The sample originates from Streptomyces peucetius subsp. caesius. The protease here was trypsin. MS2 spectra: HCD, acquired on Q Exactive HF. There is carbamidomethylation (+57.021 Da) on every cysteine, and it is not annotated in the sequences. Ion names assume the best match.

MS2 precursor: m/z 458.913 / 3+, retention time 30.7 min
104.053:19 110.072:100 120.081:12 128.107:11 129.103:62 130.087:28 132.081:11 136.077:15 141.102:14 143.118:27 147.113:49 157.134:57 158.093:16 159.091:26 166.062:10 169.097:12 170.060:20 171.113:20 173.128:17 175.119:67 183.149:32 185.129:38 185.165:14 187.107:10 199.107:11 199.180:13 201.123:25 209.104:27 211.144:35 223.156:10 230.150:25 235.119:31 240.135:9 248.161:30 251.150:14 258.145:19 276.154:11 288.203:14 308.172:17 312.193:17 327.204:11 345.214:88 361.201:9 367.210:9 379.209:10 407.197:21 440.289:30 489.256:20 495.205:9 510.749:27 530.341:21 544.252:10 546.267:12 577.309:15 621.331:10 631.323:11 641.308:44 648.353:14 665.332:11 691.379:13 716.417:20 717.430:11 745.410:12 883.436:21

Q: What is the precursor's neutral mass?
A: The m/z less the proton mass (1.00728), all multiplied by 3, is 1373.717 Da.

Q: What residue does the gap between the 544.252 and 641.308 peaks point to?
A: The observed gap, 97.056, agrees with the residue mass of proline (P), 97.053.

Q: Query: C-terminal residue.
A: K (lysine).

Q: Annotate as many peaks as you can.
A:
* 147.11 = y1
* 276.15 = y2
* 407.20 = y3
* 544.25 = y4
* 641.31 = y5
* 883.44 = y7
* 510.75 = y8++
* 546.27 = y9++
* 631.32 = y11++
* 185.13 = b2
* 129.10 = y1-H2O
* 130.09 = y1-NH3
* 258.15 = y2-H2O
* 716.42 = b7-H2O
* 157.13 = a2
* 308.17 = int VAH
* 379.21 = int AVAH
* 495.21 = int EPHM
* 104.05 = immonium M
* 110.07 = immonium H

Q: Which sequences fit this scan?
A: LAVAHLEPHMEK (0.99)

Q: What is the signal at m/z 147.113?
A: The peak at m/z 147.113 comes from y1, that is, the last residue (K), charge 1+.

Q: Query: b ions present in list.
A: b2.

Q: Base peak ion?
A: The peak at m/z 110.072 belongs to immonium H, i.e. the immonium ion of histidine.

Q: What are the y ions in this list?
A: y1, y2, y3, y4, y5, y7, y8, y9 and y11.